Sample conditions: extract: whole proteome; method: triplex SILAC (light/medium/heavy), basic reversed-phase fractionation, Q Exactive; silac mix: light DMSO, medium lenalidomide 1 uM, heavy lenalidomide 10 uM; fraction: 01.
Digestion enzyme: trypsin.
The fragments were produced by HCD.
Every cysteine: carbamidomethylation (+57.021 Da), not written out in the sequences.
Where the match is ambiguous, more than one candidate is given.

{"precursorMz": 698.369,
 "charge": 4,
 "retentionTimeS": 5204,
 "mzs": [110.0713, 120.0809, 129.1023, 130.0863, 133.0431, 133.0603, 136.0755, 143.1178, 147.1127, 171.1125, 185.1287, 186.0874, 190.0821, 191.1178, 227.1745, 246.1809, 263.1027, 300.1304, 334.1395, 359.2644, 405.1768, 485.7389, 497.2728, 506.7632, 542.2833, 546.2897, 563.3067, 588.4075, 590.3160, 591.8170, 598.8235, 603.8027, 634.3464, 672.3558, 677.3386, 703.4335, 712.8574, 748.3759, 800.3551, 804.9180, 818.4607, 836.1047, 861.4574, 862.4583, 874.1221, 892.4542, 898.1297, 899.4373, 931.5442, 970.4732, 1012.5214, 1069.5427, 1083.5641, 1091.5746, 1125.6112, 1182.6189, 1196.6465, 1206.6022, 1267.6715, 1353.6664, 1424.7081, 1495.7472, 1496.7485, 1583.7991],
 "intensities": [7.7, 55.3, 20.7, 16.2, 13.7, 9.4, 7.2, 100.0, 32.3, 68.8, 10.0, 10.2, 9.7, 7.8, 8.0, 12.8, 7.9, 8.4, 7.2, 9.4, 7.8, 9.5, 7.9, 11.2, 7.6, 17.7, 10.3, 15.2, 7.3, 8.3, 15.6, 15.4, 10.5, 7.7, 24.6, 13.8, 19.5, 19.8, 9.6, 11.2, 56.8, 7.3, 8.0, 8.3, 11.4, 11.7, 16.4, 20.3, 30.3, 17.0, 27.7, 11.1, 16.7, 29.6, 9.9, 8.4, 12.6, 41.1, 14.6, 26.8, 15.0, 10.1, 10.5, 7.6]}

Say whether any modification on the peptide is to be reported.
No reportable modification.

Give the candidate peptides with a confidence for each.
1. VANGQYSHLVLLAAFDCIDDTKLVK [very high, 99%]

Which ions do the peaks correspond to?
110.0713 (imm(H)), 120.0809 (imm(F)), 129.1023 (y1-H2O), 130.0863 (y1-NH3), 133.0431 (imm(C(cam))), 136.0755 (imm(Y)), 143.1178 (a2), 147.1127 (y1), 171.1125 (b2), 185.1287 (internal LA), 186.0874 (internal AN), 227.1745 (internal LL), 246.1809 (y2), 263.1027 (internal FD), 300.1304 (internal NGQ), 334.1395 (internal AFD), 359.2644 (y3), 405.1768 (internal AAFD), 485.7389 (b9++), 546.2897 (y9++), 588.4075 (y5), 591.8170 (b11++), 603.8027 (y10++), 677.3386 (y11++), 703.4335 (y6), 712.8574 (y12++), 748.3759 (y13++), 804.9180 (y14++), 818.4607 (y7), 836.1047 (y22+++), 861.4574 (y15++), 874.1221 (y23+++), 931.5442 (y8), 970.4732 (b9), 1069.5427 (b10), 1091.5746 (y9), 1182.6189 (b11), 1206.6022 (y10), 1353.6664 (y11), 1424.7081 (y12), 1495.7472 (y13), 1496.7485 (y13 M+1)

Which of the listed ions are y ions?
y1, y2, y3, y5, y6, y7, y8, y9, y10, y11, y12, y13, y14, y15, y22 and y23.

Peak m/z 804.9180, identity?
m/z 804.9180 is identified as y14++, representing the last 14 residues (LAAFDCIDDTKLVK), charge 2+.

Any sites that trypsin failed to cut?
1 found, after K22.

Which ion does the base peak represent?
m/z 143.1178 is a2: the first 2 residues (VA), charge 1+, minus CO.